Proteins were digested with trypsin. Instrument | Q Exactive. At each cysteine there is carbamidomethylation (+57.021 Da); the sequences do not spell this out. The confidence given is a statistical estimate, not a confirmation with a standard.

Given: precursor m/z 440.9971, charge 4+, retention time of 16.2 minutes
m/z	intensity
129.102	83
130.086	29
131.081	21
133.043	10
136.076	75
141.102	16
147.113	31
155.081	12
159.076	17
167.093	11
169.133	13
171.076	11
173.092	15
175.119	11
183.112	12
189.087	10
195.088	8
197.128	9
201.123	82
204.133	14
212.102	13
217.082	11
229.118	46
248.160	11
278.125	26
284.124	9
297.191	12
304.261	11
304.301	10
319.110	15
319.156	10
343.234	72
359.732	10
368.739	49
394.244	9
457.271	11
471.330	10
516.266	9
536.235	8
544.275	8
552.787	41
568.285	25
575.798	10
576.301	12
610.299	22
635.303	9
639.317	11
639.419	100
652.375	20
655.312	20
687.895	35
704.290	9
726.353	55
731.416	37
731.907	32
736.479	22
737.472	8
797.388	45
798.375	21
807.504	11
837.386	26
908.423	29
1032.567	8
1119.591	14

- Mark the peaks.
  147.113	y1 +K
343.234	y3 +PV
471.330	y4 +K
639.419	y6 +PA
736.479	y7 +P
368.739	y7++
807.504	y8 +A
652.375	y12++
687.895	y13++ +A
731.416	y14++ +S
229.118	b2 +VE
610.299	b12++
129.102	y1-H2O
130.086	y1-NH3
201.123	a2
284.124	int(PDA)
297.191	int(PAK)
394.244	int(PPAK)

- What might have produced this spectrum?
  VEASAQRPDAPPAKPVK
Certainty: near certain, 99%
Not ruled out: -

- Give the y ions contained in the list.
  y1, y3, y4, y6, y7, y8, y12, y13 and y14.

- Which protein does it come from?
  GDA1/CD39 (Nucleoside phosphatase) family protein (TGGT1_277720, S7V0B7), residues 729 to 745.

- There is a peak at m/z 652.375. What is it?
  The ion y12++ accounts for m/z 652.375: the last 12 residues (QRPDAPPAKPVK), charge 2+.

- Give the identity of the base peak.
  The ion y6 accounts for m/z 639.419: the last 6 residues (PAKPVK), charge 1+.